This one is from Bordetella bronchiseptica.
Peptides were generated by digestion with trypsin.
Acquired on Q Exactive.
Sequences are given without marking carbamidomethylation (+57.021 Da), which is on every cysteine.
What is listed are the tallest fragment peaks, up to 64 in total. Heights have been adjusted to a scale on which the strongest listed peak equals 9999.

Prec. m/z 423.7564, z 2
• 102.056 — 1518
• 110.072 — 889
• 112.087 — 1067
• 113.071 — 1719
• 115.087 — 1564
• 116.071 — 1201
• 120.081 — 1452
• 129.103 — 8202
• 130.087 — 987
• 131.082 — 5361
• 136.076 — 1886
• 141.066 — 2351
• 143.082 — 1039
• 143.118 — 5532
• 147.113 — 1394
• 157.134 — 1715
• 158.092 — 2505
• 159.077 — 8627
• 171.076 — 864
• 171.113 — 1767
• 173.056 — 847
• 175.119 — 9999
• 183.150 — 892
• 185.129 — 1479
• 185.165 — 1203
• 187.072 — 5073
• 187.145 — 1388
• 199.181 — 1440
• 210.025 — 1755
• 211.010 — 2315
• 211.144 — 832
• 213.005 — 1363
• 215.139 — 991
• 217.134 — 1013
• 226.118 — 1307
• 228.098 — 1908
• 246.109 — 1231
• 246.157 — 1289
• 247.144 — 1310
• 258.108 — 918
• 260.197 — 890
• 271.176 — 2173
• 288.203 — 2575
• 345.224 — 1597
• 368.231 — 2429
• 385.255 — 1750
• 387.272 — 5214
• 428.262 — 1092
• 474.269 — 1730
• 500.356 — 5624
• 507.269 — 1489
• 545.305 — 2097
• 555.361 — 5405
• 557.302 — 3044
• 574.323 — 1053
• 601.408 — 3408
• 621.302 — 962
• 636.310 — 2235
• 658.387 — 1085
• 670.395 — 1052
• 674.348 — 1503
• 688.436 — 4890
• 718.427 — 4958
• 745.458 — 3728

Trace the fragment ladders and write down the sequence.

The precursor sits at m/z 423.7564 with charge 2+, so the neutral mass is 845.498 Da.

y ions: C-terminus first, starting mass water plus a proton (19.018):
y1 175.119: +156.101 = R
y2 288.203: +113.084 = L/I
y3 387.272: +99.069 = V
y4 500.356: +113.084 = L/I
y5 601.408: +101.052 = T
y6 688.436: +87.028 = S
y7 745.458: +57.022 = G
Remainder from the last y ion to MH+: 101.05 = T

In the b series, reading runs from the N-terminus and begins at a proton (1.007):
b2 159.077: +158.070 = maybe A + S, or G + T; order not shown
b3 246.109: +87.032 = S

The match is TGSTLVLR (calculated mass 845.497 Da). The mass differences alone cannot distinguish L from I.

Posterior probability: 0.99
Interpreted peaks: 175.119 -> y1 | 159.077 -> b2 | 500.356 -> y4 | 131.082 -> a2 | 387.272 -> y3 | 688.436 -> y6 | 745.458 -> y7 | 601.408 -> y5 | 288.203 -> y2 | 158.092 -> y1-NH3 | 141.066 -> b2-H2O | 271.176 -> y2-NH3 | 228.098 -> b3-H2O | 246.109 -> b3 | 112.087 -> R-NH3 immonium